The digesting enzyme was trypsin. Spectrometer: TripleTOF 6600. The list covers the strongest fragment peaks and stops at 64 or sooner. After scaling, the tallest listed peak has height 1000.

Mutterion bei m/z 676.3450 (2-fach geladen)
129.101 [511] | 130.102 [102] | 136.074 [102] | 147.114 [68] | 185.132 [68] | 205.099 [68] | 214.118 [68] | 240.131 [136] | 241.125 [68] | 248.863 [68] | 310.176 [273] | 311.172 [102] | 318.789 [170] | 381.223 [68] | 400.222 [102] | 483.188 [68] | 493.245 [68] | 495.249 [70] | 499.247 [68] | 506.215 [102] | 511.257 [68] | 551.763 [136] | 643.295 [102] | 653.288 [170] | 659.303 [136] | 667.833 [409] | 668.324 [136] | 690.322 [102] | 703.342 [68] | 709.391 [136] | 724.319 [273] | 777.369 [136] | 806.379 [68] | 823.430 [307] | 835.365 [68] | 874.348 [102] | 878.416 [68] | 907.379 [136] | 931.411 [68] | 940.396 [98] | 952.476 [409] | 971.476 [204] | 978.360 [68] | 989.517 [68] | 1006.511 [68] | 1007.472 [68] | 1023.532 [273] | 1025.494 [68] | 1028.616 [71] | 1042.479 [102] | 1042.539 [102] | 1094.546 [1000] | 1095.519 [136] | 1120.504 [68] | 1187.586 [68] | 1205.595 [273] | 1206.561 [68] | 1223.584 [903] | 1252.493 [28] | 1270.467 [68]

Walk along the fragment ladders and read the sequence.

Charge 2+ and m/z 676.3450 put the neutral mass of the precursor at 1350.675 Da.

In the y series, reading runs from the C-terminus and begins at water plus a proton (19.018):
y1 147.114: +128.096 = K
y2 310.176: +163.062 = Y
y4 495.249: +185.073 = a gap that fits A + N, or G + Q (order open)
y6 709.391: +214.142 = a gap that fits L/I + T (order open)
y7 823.430: +114.039 = N
y8 952.476: +129.046 = E
y10 1094.546: +142.070 = tentatively A + A
y11 1223.584: +129.038 = E
MH+ exceeds the last y ion by 128.10, corresponding to K

For the b series, read from the N-terminus and start from a proton (1.007):
b? 400.222: +399.215 = residues left unassigned
b? 643.295: +243.073 = a gap that fits D + Q, or E + N (order open)
b? 971.476: +328.181 = residues left unassigned
b? 1205.595: +234.119 = a gap that fits A + Y, or F + S, or H + P (order open)
Last b ion to whole peptide (MH+, less water): 128.08 = K

Joining the ladders at b 971.476 and y 495.249: 114.03 = N
Joining the ladders at b 971.476 and y 310.176: 71.04 = A

What the steps support is KE<142.070>EN<214.142>NAYK; they leave the rest open.

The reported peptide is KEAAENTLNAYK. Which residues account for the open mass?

AA weighs 142.074, for the gap of 142.070.
TL weighs 214.132, for the gap of 214.142.
The peptide's calculated mass is 1350.678 Da.

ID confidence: confident, 99%
Fragment assignments: 129.101 y1-H2O | 136.074 imm(Y) | 147.114 y1 | 240.131 b2-H2O | 310.176 y2 | 311.172 b3-H2O | 400.222 b4 | 495.249 y4 | 511.257 b5-H2O | 643.295 b6 | 667.833 precursor-NH3^2 | 709.391 y6 | 823.430 y7 | 952.476 y8 | 971.476 b9 | 1025.494 b10-NH3 | 1094.546 y10 | 1187.586 b11-H2O | 1205.595 b11 | 1206.561 y11-NH3 | 1223.584 y11